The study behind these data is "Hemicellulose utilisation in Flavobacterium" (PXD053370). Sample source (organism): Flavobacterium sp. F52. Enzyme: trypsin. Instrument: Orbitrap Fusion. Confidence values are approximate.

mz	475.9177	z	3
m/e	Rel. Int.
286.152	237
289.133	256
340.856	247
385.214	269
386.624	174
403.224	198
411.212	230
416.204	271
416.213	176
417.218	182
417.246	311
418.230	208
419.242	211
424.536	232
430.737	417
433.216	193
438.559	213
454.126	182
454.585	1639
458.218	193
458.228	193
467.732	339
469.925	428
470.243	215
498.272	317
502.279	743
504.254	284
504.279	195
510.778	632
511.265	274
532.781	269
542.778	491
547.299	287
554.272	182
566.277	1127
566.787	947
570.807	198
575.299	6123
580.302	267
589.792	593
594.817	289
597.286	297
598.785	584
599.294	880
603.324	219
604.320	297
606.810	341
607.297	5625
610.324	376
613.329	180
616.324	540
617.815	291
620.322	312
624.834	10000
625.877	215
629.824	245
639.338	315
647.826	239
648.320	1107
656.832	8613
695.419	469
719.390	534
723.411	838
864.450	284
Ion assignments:
289.133: y2-NH3
416.204: y6(2+)
419.242: y3
430.737: b7(2+)
454.585: precursor-CH4SO(3+)
470.243: precursor-NH3(3+)
502.279: y4-CH4SO
504.254: b8(2+)
510.778: y8-CH4SO(2+)
542.778: y8(2+)
566.277: y4
575.299: y9-CH4SO(2+)
598.785: y9-NH3(2+)
607.297: y9(2+)
624.834: y10-CH4SO(2+)
639.338: y5-CH4SO
647.826: y10-H2O(2+)
648.320: y10-NH3(2+)
656.832: y10(2+)
695.419: a6
723.411: b6
864.450: y7-CH4SO
Proposed peptide: IVERPQHM(+15.99)LMR (confidence 99%)
Modifications: oxidation on M8
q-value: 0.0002
Stretches of unproven order: R4-P5, L9-R11